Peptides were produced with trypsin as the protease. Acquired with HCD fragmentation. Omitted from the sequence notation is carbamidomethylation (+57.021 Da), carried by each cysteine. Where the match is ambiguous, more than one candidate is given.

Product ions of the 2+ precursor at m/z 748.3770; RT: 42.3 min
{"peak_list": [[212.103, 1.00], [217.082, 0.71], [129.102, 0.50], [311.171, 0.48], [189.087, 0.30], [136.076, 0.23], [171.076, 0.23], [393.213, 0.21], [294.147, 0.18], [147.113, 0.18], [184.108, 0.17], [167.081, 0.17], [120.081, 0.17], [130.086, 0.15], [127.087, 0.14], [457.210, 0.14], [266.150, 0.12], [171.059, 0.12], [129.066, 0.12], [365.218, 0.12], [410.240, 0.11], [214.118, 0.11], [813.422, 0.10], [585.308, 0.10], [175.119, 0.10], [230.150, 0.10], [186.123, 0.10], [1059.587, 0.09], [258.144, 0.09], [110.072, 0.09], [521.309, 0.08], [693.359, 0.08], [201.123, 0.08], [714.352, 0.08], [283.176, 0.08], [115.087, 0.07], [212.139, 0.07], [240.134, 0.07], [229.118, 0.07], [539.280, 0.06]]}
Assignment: unknown
Precursor neutral mass: 1494.739 Da